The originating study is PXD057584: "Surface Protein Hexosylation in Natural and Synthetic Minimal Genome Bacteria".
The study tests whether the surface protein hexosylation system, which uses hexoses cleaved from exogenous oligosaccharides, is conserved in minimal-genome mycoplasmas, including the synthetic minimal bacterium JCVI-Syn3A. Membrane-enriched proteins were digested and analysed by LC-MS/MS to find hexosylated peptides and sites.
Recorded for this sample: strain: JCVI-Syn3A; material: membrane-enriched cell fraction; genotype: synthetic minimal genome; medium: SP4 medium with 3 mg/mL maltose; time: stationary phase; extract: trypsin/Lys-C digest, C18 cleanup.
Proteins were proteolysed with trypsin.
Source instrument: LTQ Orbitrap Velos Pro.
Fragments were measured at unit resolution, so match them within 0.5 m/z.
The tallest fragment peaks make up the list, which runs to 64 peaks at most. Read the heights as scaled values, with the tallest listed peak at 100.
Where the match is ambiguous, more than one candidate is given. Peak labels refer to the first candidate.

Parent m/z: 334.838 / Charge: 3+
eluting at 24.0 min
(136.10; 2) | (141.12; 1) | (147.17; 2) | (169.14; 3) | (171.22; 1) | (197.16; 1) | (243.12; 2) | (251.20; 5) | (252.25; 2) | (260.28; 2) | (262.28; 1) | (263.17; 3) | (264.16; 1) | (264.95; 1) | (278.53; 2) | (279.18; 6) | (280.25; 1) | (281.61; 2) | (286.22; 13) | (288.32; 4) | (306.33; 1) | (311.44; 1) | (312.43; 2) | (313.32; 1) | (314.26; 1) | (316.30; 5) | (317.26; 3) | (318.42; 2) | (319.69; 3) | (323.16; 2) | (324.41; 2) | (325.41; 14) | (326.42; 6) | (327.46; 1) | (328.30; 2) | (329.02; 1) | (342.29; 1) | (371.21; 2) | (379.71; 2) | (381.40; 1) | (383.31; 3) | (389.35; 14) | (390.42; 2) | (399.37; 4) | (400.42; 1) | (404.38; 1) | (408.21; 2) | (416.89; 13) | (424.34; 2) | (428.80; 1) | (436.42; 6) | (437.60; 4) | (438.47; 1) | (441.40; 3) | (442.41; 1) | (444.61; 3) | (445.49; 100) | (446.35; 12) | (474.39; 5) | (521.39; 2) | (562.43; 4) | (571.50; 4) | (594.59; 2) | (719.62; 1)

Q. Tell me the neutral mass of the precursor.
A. (m/z − 1.00728) × 3 = 1001.492 Da.

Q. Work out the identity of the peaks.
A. y1 at 147.17 | b4-NH3 at 325.41 | y3 at 399.37 | y3 13C at 400.42 | y7++ at 416.89 | b5 at 441.40 | b5 13C at 442.41 | y8++ at 445.49 | y4 at 562.43

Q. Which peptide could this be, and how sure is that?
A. IGGNVYDHK (very high)

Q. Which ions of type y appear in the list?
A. y1, y3, y4, y7 and y8.

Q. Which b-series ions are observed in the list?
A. b5.